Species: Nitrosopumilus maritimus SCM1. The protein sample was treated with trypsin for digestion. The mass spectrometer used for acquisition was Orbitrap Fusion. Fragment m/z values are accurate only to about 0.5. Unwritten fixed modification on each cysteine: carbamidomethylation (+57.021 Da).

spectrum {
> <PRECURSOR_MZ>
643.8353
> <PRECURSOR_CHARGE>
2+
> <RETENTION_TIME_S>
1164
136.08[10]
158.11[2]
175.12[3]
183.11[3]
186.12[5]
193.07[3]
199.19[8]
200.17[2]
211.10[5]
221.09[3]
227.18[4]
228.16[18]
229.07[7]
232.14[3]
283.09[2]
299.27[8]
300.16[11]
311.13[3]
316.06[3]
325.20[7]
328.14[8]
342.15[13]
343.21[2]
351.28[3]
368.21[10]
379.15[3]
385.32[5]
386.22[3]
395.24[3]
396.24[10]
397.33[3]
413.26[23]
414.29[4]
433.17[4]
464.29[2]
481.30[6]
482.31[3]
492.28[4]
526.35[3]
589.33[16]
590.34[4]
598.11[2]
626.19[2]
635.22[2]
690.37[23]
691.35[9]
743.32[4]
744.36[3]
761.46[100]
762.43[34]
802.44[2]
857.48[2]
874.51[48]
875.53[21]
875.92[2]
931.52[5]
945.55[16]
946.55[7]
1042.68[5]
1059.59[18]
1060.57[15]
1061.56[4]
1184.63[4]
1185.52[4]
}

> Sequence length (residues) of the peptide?
It has 12 residues.

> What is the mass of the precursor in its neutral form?
By the relation M = (m/z − 1.00728) × 2, M is 1285.656 Da.

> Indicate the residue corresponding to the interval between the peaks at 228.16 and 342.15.
Spacing 113.99 -> asparagine (N), residue mass 114.04.

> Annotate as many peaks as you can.
y1 at 175.12, y2 at 232.14, y5 at 589.33, y6 at 690.37, y7 at 761.46, y8 at 874.51, y9 at 945.55, y10 at 1059.59, b2 at 228.16, b3 at 342.15, b4 at 413.26, b5 at 526.35, y1-NH3 at 158.11, y7-H2O at 743.32, y8-NH3 at 857.48, b2-NH3 at 211.10, b3-NH3 at 325.20, b4-H2O at 395.24, b4-NH3 at 396.24, a4 at 385.32, b4-NH3 isotope at 397.33, b4 isotope at 414.29, y5 isotope at 590.34, y6 isotope at 691.35, y7 isotope at 762.43, y8 isotope at 875.53, y9 isotope at 946.55, y10 isotope at 1060.57

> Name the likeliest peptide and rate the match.
1. LNNAIATGNWGR | 0.99

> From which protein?
DNA-directed RNA polymerase subunit beta (Nmar_0347, A9A459), residues 394 to 405.